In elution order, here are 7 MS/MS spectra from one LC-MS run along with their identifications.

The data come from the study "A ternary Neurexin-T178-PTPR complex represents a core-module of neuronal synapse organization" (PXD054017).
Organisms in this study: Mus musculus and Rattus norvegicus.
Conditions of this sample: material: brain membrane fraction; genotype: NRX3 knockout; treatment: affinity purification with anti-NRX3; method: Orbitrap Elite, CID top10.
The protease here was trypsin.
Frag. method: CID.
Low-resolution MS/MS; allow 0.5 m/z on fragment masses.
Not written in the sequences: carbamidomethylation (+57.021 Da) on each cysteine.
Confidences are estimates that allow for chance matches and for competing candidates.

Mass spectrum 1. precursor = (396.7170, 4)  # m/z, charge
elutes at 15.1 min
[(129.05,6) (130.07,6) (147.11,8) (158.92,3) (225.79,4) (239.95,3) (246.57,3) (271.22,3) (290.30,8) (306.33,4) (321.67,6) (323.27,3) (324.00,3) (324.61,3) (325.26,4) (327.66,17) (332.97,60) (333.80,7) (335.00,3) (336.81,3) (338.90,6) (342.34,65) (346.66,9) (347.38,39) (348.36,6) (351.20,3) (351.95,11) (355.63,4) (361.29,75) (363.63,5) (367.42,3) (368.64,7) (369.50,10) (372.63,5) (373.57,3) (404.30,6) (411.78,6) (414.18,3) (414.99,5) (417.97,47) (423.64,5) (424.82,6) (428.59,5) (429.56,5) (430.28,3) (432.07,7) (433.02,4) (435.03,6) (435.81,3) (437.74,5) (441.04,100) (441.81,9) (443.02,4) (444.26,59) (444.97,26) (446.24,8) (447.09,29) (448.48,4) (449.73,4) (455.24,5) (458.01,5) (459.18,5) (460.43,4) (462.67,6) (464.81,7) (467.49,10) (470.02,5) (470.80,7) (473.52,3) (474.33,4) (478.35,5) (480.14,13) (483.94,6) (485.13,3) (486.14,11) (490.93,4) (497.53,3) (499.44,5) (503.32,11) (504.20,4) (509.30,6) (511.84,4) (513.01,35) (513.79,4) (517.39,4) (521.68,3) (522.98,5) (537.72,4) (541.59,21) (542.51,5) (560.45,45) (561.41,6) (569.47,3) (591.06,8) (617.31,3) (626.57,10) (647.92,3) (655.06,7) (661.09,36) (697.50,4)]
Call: RRHENPPHGVASVK
Estimated confidence: high, 99%
Identified fragments:
y1 +K: 147.11
y3 +SV: 332.97
y4 +A: 404.30
y6 +GV: 560.45
y9(2+) +PPH: 446.24
b5(2+): 347.38
b7(2+) +PP: 444.26
b8(2+) +H: 513.01
b8(3+): 342.34
b9(2+) +G: 541.59
b9(3+): 361.29
b10(2+) +V: 591.06
b11(2+) +A: 626.57
b11(3+): 417.97
b12(3+) +S: 447.09
b13(3+) +V: 480.14
y5 or y10(2+): 503.32
y6 M+1: 561.41

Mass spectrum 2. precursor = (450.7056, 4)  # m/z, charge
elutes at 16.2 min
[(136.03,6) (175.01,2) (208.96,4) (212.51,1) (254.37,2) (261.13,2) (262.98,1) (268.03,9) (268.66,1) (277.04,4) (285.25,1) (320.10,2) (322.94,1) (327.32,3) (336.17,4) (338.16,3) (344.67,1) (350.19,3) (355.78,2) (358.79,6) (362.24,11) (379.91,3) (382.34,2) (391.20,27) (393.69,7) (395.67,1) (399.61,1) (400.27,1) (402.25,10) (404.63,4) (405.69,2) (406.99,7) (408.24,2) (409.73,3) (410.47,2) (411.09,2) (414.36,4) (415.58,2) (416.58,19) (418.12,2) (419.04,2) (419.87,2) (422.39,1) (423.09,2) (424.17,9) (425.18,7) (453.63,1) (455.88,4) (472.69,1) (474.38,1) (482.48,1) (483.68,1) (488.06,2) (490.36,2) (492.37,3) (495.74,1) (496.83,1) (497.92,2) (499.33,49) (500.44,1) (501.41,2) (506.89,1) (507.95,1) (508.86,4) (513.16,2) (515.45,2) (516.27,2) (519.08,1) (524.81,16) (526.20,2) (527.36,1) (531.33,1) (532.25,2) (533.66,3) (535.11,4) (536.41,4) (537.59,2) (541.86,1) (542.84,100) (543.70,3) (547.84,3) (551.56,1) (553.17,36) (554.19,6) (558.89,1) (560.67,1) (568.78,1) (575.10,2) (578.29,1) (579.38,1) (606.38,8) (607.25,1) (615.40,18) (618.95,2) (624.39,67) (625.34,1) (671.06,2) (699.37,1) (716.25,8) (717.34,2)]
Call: HAESQYSSEPDRTHR
Estimated confidence: high, 99%
Identified fragments:
y1 +R: 175.01
y6(2+): 391.20
y7(2+) +E: 455.88
y8(2+) +S: 499.33
y9(2+) +S: 542.84
y9(3+): 362.24
y10(2+) +Y: 624.39
y10(3+): 416.58
b2 +HA: 208.96
b3 +E: 338.16
b5 +SQ: 553.17
b6 +Y: 716.25
b7(2+) +S: 402.25
y10-18(2+): 615.40
b3-18: 320.10
Y immonium: 136.03
b5 M+1: 554.19
b6 M+1: 717.34

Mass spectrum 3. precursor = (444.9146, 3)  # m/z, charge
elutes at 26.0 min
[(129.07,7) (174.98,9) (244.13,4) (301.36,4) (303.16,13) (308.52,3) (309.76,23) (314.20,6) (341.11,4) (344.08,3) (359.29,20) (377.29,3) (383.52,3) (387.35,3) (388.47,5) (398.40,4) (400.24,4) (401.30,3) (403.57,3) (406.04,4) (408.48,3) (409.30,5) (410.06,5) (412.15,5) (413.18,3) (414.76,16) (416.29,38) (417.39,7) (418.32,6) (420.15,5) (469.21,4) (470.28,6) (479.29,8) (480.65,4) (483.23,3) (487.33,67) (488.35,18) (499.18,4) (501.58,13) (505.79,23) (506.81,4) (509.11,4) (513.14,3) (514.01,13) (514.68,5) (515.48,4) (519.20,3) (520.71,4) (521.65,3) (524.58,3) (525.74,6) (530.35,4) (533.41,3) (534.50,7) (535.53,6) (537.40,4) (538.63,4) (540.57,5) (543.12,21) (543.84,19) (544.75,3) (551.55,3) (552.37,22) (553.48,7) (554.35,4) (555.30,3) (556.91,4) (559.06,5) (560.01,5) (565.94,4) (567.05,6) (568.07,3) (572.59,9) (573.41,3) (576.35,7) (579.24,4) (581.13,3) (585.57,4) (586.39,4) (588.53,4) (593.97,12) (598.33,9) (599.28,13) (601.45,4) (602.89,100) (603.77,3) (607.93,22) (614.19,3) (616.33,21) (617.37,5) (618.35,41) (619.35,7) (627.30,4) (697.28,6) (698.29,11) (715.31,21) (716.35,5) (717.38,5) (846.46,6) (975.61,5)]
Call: KTQEEVMALKR
Estimated confidence: high, 99%
Identified fragments:
y1 +R: 174.98
y2 +K: 303.16
y3 +L: 416.29
y4 +A: 487.33
y5 +M: 618.35
y5(2+): 309.76
y6 +V: 717.38
y6(2+): 359.29
y8 +EE: 975.61
y9(2+) +Q: 552.37
y10(2+) +T: 602.89
b5: 616.33
b6 +V: 715.31
y8-18(2+): 479.29
y10-18(2+): 593.97
b5-18: 598.33
b5-17: 599.28
b6-17: 698.29
b7-18(2+) or y7-18(2+): 414.76
y3 M+1: 417.39
b5 M+1: 617.37
y5 M+1: 619.35
b6 M+1: 716.35

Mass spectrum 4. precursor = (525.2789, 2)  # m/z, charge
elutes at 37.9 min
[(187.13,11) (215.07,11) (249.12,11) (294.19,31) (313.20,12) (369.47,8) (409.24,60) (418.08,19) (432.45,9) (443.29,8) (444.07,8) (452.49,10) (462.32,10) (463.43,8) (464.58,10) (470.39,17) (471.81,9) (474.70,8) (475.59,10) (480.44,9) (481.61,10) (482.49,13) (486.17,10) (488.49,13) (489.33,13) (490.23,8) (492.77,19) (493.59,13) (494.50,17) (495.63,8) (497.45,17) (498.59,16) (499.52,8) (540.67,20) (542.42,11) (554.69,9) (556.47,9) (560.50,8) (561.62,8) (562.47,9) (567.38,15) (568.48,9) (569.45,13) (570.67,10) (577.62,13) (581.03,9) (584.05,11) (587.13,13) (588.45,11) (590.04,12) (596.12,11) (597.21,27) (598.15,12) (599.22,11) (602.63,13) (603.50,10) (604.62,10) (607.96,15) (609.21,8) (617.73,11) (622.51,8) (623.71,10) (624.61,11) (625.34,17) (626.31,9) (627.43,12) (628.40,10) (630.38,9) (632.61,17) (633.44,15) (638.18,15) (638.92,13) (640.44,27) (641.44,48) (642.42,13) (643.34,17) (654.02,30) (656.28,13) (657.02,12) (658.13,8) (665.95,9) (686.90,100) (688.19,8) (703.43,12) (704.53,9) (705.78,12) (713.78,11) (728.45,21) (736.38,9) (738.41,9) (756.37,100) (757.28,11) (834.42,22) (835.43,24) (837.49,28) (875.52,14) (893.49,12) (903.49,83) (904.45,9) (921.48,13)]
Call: RHDFSLFK
Estimated confidence: high, 99%
Identified fragments:
y5: 641.44
y7 +HD: 893.49
b3 +RHD: 409.24
b5 +FS: 643.34
b7 +LF: 903.49
b5-18: 625.34
y2 or b2: 294.19
b6-18 or y6-18: 738.41
y6 or b6: 756.37
y7-18 or a7: 875.52
y5 M+1: 642.42
b7 M+1: 904.45

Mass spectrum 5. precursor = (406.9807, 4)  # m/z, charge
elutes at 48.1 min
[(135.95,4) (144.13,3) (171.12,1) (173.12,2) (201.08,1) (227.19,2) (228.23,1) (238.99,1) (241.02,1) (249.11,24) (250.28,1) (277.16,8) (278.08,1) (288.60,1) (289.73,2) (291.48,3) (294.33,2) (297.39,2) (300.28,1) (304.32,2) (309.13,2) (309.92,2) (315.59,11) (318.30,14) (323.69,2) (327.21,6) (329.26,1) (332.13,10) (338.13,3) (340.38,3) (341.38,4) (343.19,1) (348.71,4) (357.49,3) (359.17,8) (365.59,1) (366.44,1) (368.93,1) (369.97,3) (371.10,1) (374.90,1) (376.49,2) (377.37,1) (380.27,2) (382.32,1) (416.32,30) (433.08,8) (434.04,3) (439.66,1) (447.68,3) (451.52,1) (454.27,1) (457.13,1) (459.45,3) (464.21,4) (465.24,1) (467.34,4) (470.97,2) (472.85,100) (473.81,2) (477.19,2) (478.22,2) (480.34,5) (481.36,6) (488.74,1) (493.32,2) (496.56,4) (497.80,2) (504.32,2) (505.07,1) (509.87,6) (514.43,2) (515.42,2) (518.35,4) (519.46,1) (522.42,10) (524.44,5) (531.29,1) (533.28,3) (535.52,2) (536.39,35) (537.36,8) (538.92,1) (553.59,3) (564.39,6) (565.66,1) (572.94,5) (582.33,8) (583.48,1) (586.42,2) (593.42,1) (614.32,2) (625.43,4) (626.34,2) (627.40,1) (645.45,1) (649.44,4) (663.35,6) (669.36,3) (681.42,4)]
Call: THIETVINALKTER
Estimated confidence: high, 99%
Identified fragments:
y4: 533.28
y7(2+) +NAL: 416.32
y8(2+) +I: 472.85
y8(3+): 315.59
y9(2+) +V: 522.42
b5: 582.33
b6 +V: 681.42
b6-18(2+): 332.13
b5 M+1: 583.48

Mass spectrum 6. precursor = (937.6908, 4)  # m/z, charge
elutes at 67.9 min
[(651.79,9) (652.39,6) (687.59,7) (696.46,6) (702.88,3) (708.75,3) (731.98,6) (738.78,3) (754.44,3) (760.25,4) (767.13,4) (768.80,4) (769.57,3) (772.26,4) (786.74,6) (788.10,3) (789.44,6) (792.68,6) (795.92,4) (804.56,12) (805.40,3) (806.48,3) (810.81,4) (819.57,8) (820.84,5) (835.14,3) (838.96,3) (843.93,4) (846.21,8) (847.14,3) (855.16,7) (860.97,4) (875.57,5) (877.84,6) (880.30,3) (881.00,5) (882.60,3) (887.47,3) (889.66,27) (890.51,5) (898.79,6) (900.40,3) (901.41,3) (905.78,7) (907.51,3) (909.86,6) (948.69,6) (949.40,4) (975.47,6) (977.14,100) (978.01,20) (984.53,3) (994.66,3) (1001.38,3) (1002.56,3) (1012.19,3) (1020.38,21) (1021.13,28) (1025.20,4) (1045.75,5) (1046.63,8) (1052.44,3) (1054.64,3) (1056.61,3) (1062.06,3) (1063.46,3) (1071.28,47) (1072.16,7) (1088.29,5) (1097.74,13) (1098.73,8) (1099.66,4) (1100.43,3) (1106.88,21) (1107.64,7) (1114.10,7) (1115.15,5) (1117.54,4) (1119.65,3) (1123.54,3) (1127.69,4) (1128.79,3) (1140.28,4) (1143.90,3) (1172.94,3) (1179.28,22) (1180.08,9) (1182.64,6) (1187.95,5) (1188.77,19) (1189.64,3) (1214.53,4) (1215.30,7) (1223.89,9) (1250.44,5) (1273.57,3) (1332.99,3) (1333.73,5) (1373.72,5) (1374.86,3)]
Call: TLSMENIQSLNAAYATSGPMYLSDHEGVASTTYPK
Estimated confidence: fairly high, 90%
Identified fragments:
y10: 1052.44
y18(2+): 977.14
y19(2+) +S: 1020.38
y20(2+) +T: 1071.28
y21(2+) +A: 1106.88
y23(2+) +AY: 1223.89
b7: 789.44
b10 +QSL: 1117.54
b15(2+): 804.56
y21-18(2+): 1097.74
b17-18(2+): 889.66
y18(3+) or b12(2+): 651.79
b22(2+) or y22-18(2+): 1179.28

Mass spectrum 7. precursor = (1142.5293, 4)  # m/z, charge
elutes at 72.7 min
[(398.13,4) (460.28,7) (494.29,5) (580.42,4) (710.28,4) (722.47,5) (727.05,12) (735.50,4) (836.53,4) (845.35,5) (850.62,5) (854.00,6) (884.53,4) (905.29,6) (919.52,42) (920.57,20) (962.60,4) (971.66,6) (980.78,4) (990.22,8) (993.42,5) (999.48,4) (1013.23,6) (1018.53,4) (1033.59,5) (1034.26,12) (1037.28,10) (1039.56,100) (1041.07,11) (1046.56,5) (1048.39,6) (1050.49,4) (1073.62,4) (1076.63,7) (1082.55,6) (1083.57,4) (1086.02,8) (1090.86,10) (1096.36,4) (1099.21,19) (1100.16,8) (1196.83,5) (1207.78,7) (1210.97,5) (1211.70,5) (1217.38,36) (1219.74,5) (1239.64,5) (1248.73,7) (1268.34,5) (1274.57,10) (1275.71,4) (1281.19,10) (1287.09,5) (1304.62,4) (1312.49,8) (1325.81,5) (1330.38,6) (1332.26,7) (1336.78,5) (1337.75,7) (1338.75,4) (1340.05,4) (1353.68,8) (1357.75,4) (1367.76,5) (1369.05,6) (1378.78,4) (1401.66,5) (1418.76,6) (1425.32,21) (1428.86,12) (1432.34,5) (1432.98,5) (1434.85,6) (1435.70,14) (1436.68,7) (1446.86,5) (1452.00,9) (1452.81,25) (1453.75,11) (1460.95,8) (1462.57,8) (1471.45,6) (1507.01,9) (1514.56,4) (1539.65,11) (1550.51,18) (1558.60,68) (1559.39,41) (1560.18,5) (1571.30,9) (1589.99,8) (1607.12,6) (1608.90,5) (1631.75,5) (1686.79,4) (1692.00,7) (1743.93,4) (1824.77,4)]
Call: LLNQEEGEYYNVPVADADNCSLLQKFEACNYPLELYER
Estimated confidence: fairly high, 90%
Identified fragments:
y7: 919.52
y8 +Y: 1082.55
y16(2+): 1037.28
y19(2+) +CSL: 1217.38
y20(2+) +N: 1274.57
y26(2+): 1558.60
y26(3+): 1039.56
y32(3+): 1281.19
b9: 1076.63
b10 +Y: 1239.64
b11 +N: 1353.68
b12 +V: 1452.81
b23(2+): 1304.62
y12-17: 1539.65
b12-17: 1435.70
b14-17: 1631.75
y7 M+1: 920.57
y8 M+1: 1083.57
b12-17 M+1: 1436.68
b12 M+1: 1453.75